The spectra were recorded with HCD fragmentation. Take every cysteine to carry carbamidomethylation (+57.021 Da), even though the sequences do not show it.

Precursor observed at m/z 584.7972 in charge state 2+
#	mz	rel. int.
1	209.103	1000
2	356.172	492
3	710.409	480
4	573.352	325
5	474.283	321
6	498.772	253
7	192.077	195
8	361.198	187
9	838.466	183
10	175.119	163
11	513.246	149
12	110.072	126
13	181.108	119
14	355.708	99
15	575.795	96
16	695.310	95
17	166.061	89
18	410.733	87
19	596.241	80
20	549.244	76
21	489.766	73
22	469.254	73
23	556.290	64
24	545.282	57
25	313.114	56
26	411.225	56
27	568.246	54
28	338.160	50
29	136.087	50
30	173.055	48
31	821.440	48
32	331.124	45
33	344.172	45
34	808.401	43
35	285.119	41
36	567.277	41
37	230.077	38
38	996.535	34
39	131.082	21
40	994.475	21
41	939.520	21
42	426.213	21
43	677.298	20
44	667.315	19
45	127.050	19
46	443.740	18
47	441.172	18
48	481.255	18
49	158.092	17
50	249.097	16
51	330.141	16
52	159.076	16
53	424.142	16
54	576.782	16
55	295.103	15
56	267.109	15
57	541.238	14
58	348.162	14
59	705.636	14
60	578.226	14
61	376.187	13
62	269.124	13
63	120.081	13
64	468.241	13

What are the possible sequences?
GDGTQHVLWR
Conf.: near certain

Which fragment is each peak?
710.409 = y5 | 573.352 = y4 | 474.283 = y3 | 498.772 = y8++ | 361.198 = y2 | 838.466 = y6 | 175.119 = y1 | 110.072 = imm(H) | 355.708 = y5++ | 575.795 = precursor-H2O++ | 695.310 = b7 | 596.241 = b6 | 489.766 = y8-H2O++ | 556.290 = y9++ | 313.114 = b4-H2O | 411.225 = y6-NH3++ | 568.246 = a6 | 173.055 = b2 | 821.440 = y6-NH3 | 331.124 = b4 | 344.172 = y2-NH3 | 808.401 = b8 | 230.077 = b3 | 996.535 = y8 | 131.082 = int(GT-CO) | 994.475 = b9 | 939.520 = y7 | 677.298 = b7-H2O | 667.315 = a7 | 441.172 = b5-H2O | 158.092 = y1-NH3 | 159.076 = int(GT) | 348.162 = b7++ | 578.226 = b6-H2O

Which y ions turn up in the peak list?
y1, y2, y3, y4, y5, y6, y7, y8 and y9.

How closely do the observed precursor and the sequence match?
m/z calculated: 584.7965. Resulting error: +1.1 ppm.

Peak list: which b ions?
b2, b3, b4, b6, b7, b8 and b9.

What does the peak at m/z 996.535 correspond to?
Ion y8 is the peak at m/z 996.535: the last 8 residues (GTQHVLWR), charge 1+.